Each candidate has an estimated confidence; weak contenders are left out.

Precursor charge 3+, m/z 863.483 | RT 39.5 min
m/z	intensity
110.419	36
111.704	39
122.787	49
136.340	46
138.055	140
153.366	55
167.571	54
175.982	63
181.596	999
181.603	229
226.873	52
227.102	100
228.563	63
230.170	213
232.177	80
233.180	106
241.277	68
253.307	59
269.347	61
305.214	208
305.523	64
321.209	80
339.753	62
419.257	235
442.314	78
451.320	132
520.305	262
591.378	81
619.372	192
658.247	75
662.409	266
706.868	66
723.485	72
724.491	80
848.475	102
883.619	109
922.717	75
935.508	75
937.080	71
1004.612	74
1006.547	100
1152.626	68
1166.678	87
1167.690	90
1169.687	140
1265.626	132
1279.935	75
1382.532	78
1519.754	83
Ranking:
- (tmtpro)-NTVTQSASGDPEVDK(tmtpro)K(tmtpro)	0.99
PTMs: a TMTpro tag on the N-terminus, a TMTpro tag on K15 and a TMTpro tag on K16
Formula: C92[13C]21H189N23[15N]6O38
Calculated mass: 2587.4275 Da
Explained intensity: 34%
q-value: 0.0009
Precursor neutral mass: 2587.427 Da
Explained peaks: 662.409 (y6 2+), 520.305 (b2), 419.257 (b1), 305.214 (intact tag), 619.372 (b3), 1265.626 (b10), 451.320 (y1), 883.619 (y2), 848.475 (b5), 1006.547 (b7), 591.378 (a3), 442.314 (y2 2+), 935.508 (b6)

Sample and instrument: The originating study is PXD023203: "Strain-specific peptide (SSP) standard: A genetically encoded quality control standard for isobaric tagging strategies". Material from Mus musculus was analysed. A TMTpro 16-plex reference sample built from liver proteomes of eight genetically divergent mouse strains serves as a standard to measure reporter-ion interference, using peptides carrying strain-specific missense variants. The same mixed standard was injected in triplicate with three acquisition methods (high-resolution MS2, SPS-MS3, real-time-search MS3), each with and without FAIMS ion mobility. Protease used: trypsin. Instrument = Orbitrap Eclipse; fragmentation = HCD.